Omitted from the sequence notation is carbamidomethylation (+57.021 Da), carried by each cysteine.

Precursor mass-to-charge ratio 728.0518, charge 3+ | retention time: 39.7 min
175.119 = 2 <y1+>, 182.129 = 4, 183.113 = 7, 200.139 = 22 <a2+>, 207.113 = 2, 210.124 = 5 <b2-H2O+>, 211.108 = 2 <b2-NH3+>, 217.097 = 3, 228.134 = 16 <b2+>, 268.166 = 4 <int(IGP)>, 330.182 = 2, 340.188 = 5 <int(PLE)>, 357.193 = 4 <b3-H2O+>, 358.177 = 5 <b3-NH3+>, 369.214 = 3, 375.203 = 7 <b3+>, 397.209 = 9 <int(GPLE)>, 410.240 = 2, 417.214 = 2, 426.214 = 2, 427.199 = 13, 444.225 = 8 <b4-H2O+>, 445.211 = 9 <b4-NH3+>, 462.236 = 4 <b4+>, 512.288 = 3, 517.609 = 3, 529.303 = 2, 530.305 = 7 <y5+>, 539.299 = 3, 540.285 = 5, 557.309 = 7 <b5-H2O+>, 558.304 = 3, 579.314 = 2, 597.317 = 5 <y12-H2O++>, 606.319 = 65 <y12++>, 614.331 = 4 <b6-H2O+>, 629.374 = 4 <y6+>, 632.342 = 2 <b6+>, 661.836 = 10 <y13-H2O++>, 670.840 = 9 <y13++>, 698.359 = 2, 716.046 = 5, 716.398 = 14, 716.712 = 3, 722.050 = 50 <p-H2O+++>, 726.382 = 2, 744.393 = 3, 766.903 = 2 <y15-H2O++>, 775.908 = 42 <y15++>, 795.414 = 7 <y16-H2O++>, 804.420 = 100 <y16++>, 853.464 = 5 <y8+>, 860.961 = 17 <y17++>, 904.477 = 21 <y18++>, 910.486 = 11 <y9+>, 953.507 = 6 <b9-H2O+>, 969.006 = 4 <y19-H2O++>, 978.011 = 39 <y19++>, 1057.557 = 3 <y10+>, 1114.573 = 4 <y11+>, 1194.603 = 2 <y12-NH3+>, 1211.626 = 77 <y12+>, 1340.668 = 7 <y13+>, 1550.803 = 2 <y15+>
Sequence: QVFSIGPLEPGFGHSVGNALR 99%
Modified residues: none
Molecular formula: C99H152N28O28
Theoretical neutral mass: 2181.1331 Da
Precursor mass error: +0.2 ppm
Bonds covered: 14 of 20
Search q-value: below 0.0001
Observed mass: 2181.134 Da
Order not shown by the fragments: Q1-V2, P7-L8, H14-S15, G17-L20

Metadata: The sample material stems from Ferrimicrobium acidiphilum DSM 19497. Experimental condition: strain: DSM 19497; material: cells. The digesting enzyme was trypsin. These are HCD spectra acquired on Orbitrap Fusion.